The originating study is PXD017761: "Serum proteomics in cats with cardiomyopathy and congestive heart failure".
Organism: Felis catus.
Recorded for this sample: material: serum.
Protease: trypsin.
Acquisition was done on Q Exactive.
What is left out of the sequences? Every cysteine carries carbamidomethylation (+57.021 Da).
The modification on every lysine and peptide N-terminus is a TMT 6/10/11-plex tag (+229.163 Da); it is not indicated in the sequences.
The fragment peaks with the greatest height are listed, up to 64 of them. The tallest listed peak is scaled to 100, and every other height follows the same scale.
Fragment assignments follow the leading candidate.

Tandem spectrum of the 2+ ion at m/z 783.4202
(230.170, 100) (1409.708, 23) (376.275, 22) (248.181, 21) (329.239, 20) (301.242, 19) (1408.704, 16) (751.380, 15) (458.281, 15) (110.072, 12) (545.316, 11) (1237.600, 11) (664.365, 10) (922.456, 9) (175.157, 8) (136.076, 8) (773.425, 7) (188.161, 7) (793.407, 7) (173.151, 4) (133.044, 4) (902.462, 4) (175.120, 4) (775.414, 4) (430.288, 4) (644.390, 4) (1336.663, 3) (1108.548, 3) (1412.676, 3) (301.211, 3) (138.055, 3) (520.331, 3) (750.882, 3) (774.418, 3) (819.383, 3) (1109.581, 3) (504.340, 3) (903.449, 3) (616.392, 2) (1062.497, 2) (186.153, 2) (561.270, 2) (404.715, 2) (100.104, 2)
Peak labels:
* 230.170 = tag ion
* 376.275 = y1
* 329.239 = b1
* 301.242 = a1
* 458.281 = b2
* 545.316 = b3
* 1237.600 = y8
* 664.365 = y3
* 922.456 = y5
* 773.425 = b5
* 793.407 = y4
* 133.044 = immonium C(cam)
* 902.462 = b6
* 430.288 = a2
* 644.390 = b4
* 1108.548 = y7
* 774.418 = prec-H2O++
* 504.340 = y2
* 1062.497 = b7
Top candidate: VESVEECQK
How sure: very strong
Modifications: only the fixed ones
Theoretical neutral mass: 1564.8173 Da
Precursor error: +5.5 ppm
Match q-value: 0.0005
Protein match: Kallikrein B1 (KLKB1, A0ABI7X684)
Residues: 145-153
Order not shown by the fragments: none